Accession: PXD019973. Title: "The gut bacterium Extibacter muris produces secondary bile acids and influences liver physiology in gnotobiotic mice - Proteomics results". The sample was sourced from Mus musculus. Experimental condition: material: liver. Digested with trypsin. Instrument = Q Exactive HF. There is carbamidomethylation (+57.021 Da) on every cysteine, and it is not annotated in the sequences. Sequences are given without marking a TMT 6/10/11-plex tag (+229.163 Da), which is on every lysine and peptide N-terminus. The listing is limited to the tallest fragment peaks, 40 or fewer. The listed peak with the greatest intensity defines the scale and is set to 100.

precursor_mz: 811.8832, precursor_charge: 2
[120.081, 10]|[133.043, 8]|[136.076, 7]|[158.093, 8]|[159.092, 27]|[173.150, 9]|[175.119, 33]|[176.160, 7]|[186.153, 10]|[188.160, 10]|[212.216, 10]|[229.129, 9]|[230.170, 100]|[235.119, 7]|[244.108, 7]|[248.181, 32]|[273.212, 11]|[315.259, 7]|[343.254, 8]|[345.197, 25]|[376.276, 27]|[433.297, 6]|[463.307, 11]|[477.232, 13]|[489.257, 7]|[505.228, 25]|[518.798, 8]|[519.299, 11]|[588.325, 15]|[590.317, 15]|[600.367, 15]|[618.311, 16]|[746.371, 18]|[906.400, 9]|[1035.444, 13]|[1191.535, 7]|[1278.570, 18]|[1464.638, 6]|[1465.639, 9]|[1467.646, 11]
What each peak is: 175.119 [y1 +R], 489.257 [y4 +GWA], 588.325 [y5 +V], 1278.570 [y10], 345.197 [b1 +D], 505.228 [b2 +C], 618.311 [b3 +I], 746.371 [b4 +Q], 906.400 [b5 +C], 1035.444 [b6 +E], 1191.535 [b8 +VG], 158.093 [y1-NH3], 229.129 [y2-NH3], 477.232 [a2], 590.317 [a3], 244.108 [int GW], 133.043 [C(cam) immonium], 159.092 [W immonium], 230.170 [tag ion]
Putative peptide: DCIQCEVGWAR
Est. probability: 0.99
Formula: C65[13C]4H108N19[15N]O21S2
Calculated monoisotopic mass: 1621.7544 Da
Precursor mass error: -1.6 ppm
Explained intensity: 61%
Backbone bonds with an ion: 9 of 10
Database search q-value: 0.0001
Protein match: Protein disulfide isomerase Creld2 (Creld2, Q9CYA0)
Taxon: Mus musculus
Stretches of unproven order: W9-A10